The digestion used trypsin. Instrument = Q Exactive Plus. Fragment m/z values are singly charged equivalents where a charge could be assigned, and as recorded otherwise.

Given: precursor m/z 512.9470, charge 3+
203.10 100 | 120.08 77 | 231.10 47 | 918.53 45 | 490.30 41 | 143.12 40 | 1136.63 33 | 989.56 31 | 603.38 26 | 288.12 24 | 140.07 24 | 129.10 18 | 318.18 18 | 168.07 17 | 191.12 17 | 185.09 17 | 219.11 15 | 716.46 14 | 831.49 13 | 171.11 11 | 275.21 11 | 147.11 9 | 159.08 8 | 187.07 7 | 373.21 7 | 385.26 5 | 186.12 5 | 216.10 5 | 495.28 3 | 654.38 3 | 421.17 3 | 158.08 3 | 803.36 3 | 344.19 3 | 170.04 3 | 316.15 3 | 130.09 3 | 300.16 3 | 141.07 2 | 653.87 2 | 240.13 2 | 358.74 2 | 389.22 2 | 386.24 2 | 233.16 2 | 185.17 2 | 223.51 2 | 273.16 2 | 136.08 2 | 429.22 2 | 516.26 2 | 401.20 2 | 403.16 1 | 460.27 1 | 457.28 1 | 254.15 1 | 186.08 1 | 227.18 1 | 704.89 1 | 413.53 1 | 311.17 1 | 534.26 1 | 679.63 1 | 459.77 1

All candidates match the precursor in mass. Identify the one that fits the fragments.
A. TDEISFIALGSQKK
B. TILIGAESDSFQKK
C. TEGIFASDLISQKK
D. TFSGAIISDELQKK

C - TEGIFASDLISQKK.

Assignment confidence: secure, 99%
Identified fragments:
203.10: a2
120.08: Imm-F
231.10: b2
918.53: y8
490.30: y4
143.12: int GI-CO
1136.63: y10
989.56: y9
603.38: y5
288.12: b3
129.10: y1-H2O
318.18: int GIF
191.12: int FA-CO
219.11: int FA
716.46: y6
831.49: y7
171.11: int GI
275.21: y2
147.11: y1
159.08: int AS
187.07: int EG
373.21: a4
385.26: y3-H2O
216.10: int SQ
495.28: y9^2+
654.38: y12^2+ isotope
421.17: int FASD
803.36: b8-H2O
344.19: int SQK
316.15: int SDL
130.09: y1-NH3
141.07: int AS-H2O
653.87: y12^2+
358.74: y6^2+
389.22: int GIFA
386.24: y3-NH3
401.20: b4
457.28: int ISQK
459.77: y8^2+